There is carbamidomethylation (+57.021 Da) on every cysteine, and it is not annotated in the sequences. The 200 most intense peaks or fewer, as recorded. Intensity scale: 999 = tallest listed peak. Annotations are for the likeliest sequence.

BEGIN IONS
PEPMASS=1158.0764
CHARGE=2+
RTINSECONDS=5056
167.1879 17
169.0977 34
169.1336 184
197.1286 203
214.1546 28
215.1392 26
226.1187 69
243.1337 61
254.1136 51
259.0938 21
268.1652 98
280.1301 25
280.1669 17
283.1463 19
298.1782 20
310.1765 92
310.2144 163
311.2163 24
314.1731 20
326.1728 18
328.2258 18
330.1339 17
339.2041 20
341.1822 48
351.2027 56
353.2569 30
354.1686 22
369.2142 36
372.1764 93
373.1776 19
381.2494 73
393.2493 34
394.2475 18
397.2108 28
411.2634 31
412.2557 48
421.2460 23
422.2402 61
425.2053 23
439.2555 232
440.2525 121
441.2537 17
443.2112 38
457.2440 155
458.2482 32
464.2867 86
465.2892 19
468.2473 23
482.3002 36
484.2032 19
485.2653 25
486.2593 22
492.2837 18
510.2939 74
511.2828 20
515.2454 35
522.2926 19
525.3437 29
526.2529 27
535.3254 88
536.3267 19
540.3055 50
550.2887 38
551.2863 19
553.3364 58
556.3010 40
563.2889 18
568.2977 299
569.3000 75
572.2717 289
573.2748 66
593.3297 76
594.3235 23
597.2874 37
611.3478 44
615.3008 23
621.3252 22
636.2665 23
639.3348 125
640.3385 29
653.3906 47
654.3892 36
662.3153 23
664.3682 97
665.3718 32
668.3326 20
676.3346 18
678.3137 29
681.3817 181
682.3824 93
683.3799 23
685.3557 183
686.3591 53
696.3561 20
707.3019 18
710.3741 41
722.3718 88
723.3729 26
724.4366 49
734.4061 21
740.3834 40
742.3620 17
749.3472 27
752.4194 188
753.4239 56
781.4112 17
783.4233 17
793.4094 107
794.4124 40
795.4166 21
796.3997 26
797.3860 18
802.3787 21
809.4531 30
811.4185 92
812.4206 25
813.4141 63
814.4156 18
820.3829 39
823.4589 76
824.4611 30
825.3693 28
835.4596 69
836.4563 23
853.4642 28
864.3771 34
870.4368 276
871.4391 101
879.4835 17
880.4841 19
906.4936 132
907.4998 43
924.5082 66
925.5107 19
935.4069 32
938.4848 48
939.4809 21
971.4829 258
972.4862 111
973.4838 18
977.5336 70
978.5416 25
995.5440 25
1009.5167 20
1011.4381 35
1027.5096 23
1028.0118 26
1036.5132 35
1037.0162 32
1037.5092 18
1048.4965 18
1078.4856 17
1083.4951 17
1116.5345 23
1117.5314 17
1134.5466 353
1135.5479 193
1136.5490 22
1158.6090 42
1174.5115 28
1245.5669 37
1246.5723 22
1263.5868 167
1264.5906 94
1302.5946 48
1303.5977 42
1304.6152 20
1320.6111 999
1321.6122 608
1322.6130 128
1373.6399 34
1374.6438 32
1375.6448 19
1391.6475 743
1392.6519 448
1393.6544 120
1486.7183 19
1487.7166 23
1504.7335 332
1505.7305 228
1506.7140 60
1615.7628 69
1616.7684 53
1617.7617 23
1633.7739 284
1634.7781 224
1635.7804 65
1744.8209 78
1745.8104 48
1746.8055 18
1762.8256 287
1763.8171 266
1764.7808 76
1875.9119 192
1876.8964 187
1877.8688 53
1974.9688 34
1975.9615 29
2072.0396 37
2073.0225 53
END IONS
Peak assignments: y2 +YK 310.1765; y3 +F 457.2440; y4 +D 572.2717; y5 +I 685.3557; y6 +Q 813.4141; y7 +G 870.4368; y8 +T 971.4829; y9 +Y 1134.5466; y10 +E 1263.5868; y11 +G 1320.6111; y12 +A 1391.6475; y13 +L 1504.7335; y14 +E 1633.7739; y15 +E 1762.8256; y16 +L 1875.9119; y17 +V 1974.9688; y18 +P 2072.0396; y18++ 1036.5132; b4 341.1822; b5 +V 440.2525; b6 +L 553.3364; b8 +EE 811.4185; b9 +L 924.5082; b10 +A 995.5440; y5-NH3 668.3326; y9-H2O 1116.5345; y11-H2O 1302.5946; y12-H2O 1373.6399; y13-H2O 1486.7183; y13-NH3 1487.7166; y14-H2O 1615.7628; y15-H2O 1744.8209; y18-H2O++ 1027.5096; b3-H2O 226.1187; b5-H2O 422.2402; b6-H2O 535.3254; b7-H2O 664.3682; b8-H2O 793.4094; b9-H2O 906.4936; b10-H2O 977.5336; a5 412.2557; a6 525.3437; a8 783.4233; int(AP) 169.0977; int(PV-CO) 169.1336; int(PV) 197.1286; int(LE-CO) 215.1392; int(LE) 243.1337; int(EE) 259.0938; int(APV) 268.1652; int(PVL) 310.2144; int(ELA) 314.1731; int(LEE-H2O) 354.1686; int(TAPV) 369.2142; int(LEE) 372.1764; int(APVL) 381.2494; int(PVLE) 439.2555; int(EELA) 443.2112; int(PVLEE) 568.2977; int(PVLEEL) 681.3817; int(PVL) isotope 311.2163; int(LEE) isotope 373.1776; b5 isotope 441.2537; y3 isotope 458.2482; b6-H2O isotope 536.3267; int(PVLEE) isotope 569.3000; y4 isotope 573.2748; b7-H2O isotope 665.3718; int(PVLEEL) isotope 682.3824; int(PVLEEL) 2nd isotope 683.3799; y5 isotope 686.3591; b8-H2O isotope 794.4124; b8-H2O 2nd isotope 795.4166; b8 isotope 812.4206; y6 isotope 814.4156; y7 isotope 871.4391; b9-H2O isotope 907.4998; b9 isotope 925.5107; y8 isotope 972.4862; y8 2nd isotope 973.4838; b10-H2O isotope 978.5416; y18-H2O++ isotope 1028.0118; y18++ isotope 1037.0162; y18++ 2nd isotope 1037.5092; y9-H2O isotope 1117.5314; y9 isotope 1135.5479; y9 2nd isotope 1136.5490; y10 isotope 1264.5906; y11-H2O isotope 1303.5977; y11 isotope 1321.6122; y11 2nd isotope 1322.6130; y12-H2O isotope 1374.6438; y12-H2O 2nd isotope 1375.6448; y12 isotope 1392.6519; y12 2nd isotope 1393.6544; y13 isotope 1505.7305; y14-H2O isotope 1616.7684; y14-H2O 2nd isotope 1617.7617; y14 isotope 1634.7781; y14 2nd isotope 1635.7804; y15-H2O isotope 1745.8104; y15-H2O 2nd isotope 1746.8055; y15 isotope 1763.8171; y17 isotope 1975.9615
Candidate: ATAPVLEELAGEYTGQIDFYK [confident, 99%]
Mods: none
Calculated mass: 2314.1369 Da
Mass error: +0.6 ppm
Matched intensity: 77%
From protein: Thioredoxin (trxA, D8DTT2)
Taxon: Segatella baroniae

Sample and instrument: Material from Segatella baroniae B14 was analysed. Sample conditions: strain: B14; material: cells; medium: M2-B. The protein sample was treated with trypsin for digestion. Run on Q Exactive HF, fragmented with HCD.